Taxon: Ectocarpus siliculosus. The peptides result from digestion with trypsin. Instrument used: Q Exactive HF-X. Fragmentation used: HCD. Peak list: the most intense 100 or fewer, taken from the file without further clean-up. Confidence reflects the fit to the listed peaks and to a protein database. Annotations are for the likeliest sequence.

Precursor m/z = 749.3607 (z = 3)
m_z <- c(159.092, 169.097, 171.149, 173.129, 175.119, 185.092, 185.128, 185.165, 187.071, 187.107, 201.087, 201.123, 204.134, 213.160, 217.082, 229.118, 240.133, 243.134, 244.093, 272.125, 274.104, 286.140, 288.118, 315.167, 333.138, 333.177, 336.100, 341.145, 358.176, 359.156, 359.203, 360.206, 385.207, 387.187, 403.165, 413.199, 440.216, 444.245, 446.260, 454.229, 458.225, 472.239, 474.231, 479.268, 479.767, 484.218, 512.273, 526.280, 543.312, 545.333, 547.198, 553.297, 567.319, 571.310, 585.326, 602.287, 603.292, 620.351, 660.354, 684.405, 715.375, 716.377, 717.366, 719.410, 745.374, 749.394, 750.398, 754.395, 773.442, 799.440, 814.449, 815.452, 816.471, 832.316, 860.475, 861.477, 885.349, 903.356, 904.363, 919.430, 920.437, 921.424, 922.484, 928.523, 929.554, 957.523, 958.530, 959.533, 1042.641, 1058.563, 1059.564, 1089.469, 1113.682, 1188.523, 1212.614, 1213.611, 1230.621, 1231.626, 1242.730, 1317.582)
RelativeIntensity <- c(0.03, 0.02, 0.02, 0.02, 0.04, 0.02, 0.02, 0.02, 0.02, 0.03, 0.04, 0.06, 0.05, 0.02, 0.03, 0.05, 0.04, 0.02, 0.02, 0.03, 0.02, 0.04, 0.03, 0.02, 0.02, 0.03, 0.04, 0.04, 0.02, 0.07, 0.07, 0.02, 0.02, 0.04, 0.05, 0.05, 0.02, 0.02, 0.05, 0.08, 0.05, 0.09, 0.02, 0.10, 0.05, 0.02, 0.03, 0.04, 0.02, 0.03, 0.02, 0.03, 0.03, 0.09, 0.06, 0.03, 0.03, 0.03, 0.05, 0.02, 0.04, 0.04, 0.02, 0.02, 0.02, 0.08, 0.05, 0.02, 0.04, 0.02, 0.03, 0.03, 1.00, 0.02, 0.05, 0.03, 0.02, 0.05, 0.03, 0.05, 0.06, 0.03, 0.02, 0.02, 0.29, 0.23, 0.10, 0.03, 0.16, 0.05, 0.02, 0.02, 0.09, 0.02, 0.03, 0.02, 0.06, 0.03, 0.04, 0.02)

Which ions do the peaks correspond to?
y2+ +GK 204.134 | y3+ +E 333.177 | y4+ +L 446.260 | y5+ +V 545.333 | y6+ +D 660.354 | y7+ +L 773.442 | y8+ +S 860.475 | y9+ +P 957.523 | y9++ 479.268 | y10+ +T 1058.563 | y12+ +GD 1230.621 | b2+ +VE 229.118 | b3+ +C[Propionamide] 403.165 | b7+ 832.316 | b8+ +A 903.356 | y2-NH3+ 187.107 | y3-H2O+ 315.167 | y12-H2O+ 1212.614 | b8-H2O+ 885.349 | a2+ 201.123 | internal-GEG 244.093 | internal-GDT 274.104 | internal-LGD 286.140 | internal-LGDT 387.187 | internal-PSLD 413.199 | internal-PSLDV 512.273 | internal-EC[Propionamide]WG 547.198 | immonium W 159.092 | y9++ iso1 479.767 | y8+ iso1 861.477 | b8+ iso1 904.363 | y9+ iso1 958.530 | y9+ iso2 959.533 | y10+ iso1 1059.564 | y12-H2O+ iso1 1213.611 | y12+ iso1 1231.626

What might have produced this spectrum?
VEC[Propionamide]WGEGALGDTPSLDVLEGK
Chance of being right: 0.90
Other contenders: -

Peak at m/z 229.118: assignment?
mz=229.118; ion=b2+; description=the first 2 residues (VE), charge 1+

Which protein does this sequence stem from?
non-specific serine/threonine protein kinase (Esi_0060_0082, D8LQT3), residues 63 to 83.

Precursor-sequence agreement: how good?
Theoretical m/z 749.3597; mass error +1.3 ppm.

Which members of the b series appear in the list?
b2, b3, b7 and b8.